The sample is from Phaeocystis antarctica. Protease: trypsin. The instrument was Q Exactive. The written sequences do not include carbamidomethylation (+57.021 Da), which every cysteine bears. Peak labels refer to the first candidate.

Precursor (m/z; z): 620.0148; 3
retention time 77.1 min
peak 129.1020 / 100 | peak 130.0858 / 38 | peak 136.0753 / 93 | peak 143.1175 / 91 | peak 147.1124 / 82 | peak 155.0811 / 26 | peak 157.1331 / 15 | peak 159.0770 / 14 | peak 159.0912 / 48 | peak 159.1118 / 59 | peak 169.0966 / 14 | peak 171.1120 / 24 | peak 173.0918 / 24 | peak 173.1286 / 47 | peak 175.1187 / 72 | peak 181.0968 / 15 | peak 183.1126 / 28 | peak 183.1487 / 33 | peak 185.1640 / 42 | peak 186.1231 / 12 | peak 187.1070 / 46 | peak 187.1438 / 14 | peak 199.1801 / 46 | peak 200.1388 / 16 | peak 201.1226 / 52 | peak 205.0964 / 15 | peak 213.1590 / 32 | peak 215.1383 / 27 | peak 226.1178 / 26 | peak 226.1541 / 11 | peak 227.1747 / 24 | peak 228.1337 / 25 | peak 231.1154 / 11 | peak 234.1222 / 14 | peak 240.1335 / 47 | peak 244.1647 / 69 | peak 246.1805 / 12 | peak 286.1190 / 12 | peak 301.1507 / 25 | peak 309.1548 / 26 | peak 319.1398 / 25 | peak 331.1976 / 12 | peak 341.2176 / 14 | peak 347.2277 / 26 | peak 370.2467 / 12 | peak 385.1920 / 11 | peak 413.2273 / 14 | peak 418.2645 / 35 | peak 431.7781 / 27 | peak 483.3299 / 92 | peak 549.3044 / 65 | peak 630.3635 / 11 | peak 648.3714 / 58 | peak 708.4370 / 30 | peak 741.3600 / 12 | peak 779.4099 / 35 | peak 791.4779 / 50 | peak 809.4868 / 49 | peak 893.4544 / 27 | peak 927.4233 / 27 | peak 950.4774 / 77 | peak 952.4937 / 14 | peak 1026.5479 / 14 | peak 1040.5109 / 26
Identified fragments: 129.1020 -> y1-H2O | 130.0858 -> y1-NH3 | 147.1124 -> y1 | 200.1388 -> a2 | 201.1226 -> y4-NH3(2+) | 226.1178 -> internal PGA | 228.1337 -> b2 | 246.1805 -> y2 | 347.2277 -> y3 | 370.2467 -> b3 | 418.2645 -> y4 | 483.3299 -> b4 | 549.3044 -> y5 | 630.3635 -> y6-H2O | 648.3714 -> y6 | 708.4370 -> b7 | 779.4099 -> y7 | 791.4779 -> b8-H2O | 809.4868 -> b8 | 893.4544 -> y8 | 950.4774 -> y9
Candidates:
1) LNK(me)IPGATVGNMVMATVK - fairly high
Modified residues: methylation on K3
Calculated mass: 1857.0216 Da
Matched intensity: 42%
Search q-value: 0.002
Precursor neutral mass: 1857.023 Da